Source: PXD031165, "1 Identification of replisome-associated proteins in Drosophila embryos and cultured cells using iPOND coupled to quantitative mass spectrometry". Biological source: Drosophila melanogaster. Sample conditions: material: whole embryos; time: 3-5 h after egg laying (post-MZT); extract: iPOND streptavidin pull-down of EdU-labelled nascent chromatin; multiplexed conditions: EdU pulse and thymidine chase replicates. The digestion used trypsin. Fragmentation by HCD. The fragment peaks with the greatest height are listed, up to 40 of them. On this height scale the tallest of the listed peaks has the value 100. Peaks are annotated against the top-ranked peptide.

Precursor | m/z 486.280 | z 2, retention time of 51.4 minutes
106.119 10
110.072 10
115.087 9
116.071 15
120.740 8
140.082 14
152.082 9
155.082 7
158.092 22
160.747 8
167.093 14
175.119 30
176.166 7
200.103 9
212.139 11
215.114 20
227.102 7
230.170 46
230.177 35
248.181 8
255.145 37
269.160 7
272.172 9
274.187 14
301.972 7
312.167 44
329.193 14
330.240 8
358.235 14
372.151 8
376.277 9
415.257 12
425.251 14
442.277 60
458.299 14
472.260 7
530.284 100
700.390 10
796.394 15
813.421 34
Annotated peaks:
175.119: y1 +R
272.172: y2 +P
329.193: y3 +G
442.277: y4 +I
358.235: b1 +[TMT6plex]-Q
415.257: b2 +G
530.284: b3 +D
700.390: b5 +IG
158.092: y1-NH3
255.145: y2-NH3
312.167: y3-NH3
425.251: y4-NH3
330.240: a1
155.082: int GP
230.170: cleaved tag
Proposed peptide: [TMT6plex]-QGDIGPR (confidence 0.90)
Modifications: a TMT 6/10/11-plex tag on the N-terminus
Share of listed intensity explained: 58%
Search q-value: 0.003
Source protein: Viking, isoform A (vkg, Q9VMV5)
Species: Drosophila melanogaster